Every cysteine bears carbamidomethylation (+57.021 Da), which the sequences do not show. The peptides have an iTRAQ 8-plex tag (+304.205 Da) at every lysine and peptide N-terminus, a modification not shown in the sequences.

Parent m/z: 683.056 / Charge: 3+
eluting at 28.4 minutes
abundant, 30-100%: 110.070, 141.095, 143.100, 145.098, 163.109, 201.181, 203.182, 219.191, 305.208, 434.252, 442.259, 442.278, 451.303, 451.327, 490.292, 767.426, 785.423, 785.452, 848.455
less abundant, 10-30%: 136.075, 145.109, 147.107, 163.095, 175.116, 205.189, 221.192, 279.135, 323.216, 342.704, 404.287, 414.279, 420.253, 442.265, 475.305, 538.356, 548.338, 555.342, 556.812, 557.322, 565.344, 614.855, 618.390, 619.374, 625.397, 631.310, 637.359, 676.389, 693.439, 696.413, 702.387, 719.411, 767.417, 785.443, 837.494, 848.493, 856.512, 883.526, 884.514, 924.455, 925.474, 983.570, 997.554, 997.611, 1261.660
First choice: HLETVVEELQNK
Certainty: 99%
Formula: C76[13C]14H151N23[15N]2O28; Explained intensity: 20%; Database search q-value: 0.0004
Fragment annotation: 451.327 (y1); 767.426 (b4-H2O); 110.070 (imm(H)); 442.278 (b1); 884.514 (b5); 414.279 (a1); 676.389 (y3-NH3); 785.443 (b4); 548.338 (y2-NH3); 342.704 (b3++); 983.570 (b6); 556.812 (b7++)

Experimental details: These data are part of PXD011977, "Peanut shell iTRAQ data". In terms of species, the sample is from Arachis hypogaea. Conditions of this sample: run type: fraction series; material: shell; extract: high-pH reversed-phase peptide fraction; itraq channels: mixed treatment conditions. Proteolytic enzyme: trypsin. Instrument = TripleTOF 5600.